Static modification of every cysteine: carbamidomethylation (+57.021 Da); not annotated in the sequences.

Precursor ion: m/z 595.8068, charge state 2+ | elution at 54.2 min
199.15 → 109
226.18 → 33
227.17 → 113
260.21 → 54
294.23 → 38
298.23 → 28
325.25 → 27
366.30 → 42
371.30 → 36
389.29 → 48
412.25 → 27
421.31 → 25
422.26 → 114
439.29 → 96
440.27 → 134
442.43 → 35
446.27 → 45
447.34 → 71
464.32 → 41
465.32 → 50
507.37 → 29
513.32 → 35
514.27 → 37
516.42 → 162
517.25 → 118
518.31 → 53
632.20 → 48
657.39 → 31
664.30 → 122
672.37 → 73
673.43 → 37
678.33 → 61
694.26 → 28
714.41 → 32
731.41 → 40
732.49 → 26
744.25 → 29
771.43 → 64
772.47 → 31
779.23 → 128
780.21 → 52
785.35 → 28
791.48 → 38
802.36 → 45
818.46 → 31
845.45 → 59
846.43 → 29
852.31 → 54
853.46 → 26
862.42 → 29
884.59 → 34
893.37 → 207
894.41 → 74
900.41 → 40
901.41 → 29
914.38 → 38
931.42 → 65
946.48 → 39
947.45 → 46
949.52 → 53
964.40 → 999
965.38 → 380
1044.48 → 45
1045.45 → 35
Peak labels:
y_2 +IK: 260.21
y_3 +E: 389.29
y_5 +GA: 517.25
y_6 +M(+15.99): 664.30
y_7 +D: 779.23
y_8 +N: 893.37
y_9 +A: 964.40
b_2 +II: 227.17
b_3 +A: 298.23
b_4 +N: 412.25
b_7 +DM(+15.99)G: 731.41
b_8 +A: 802.36
b_9 +E: 931.42
b_10 +I: 1044.48
y_9-H2O: 946.48
y_9-NH3: 947.45
b_8-NH3: 785.35
b_9-NH3: 914.38
a_2: 199.15
y_5 isotope: 518.31
y_7 isotope: 780.21
y_8 isotope: 894.41
y_9 isotope: 965.38
b_10 isotope: 1045.45
First choice: IIANDM(+15.99)GAEIK (99%)
Calculated monoisotopic mass: 1189.6013 Da
Protein match: Holliday junction branch migration complex subunit RuvB (ruvB, P61529)
Location: 71-81
Observed mass: 1189.599 Da
Residues the ladder does not order: none

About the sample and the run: Sample details: organism: Bdellovibrio bacteriovorus; material: cells; extract: sucrose gradient top fraction (soluble cytosolic proteins); method: LTQ Orbitrap Velos, CID, 120 min stepped gradient. Protein cleavage by trypsin. Acquired with CID fragmentation. MS2 resolution: low (0.5 m/z tolerance).